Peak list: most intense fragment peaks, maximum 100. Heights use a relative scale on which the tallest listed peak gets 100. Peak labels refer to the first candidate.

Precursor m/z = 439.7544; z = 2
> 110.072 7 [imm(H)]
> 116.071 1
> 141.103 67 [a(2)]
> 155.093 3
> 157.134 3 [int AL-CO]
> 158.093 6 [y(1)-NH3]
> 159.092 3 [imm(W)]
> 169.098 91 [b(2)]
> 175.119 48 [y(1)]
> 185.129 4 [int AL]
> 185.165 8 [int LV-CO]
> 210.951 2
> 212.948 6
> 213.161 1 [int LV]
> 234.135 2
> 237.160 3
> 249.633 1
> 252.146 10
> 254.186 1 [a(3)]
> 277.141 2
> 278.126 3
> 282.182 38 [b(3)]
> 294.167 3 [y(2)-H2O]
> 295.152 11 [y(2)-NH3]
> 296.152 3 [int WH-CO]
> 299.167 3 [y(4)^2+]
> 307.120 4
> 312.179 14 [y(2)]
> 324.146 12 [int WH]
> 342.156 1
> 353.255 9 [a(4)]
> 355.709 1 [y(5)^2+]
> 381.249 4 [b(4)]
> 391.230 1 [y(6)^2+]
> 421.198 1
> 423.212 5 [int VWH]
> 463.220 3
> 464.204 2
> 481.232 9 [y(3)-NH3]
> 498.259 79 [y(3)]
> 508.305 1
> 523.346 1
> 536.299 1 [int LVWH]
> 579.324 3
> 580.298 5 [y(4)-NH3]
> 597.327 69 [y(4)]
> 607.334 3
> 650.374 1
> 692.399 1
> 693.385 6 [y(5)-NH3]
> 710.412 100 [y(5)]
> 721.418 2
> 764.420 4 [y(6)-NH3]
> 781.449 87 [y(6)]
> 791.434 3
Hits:
1. PALVWHR - very strong, 99%
PTMs: none | Chemical formula: C42H63N13O8 | Theoretical neutral mass: 877.4923 Da | Precursor mass error: +2.3 ppm | Residues the ladder does not order: none

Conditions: Sample from Homo sapiens. Ion dissociation was performed by HCD.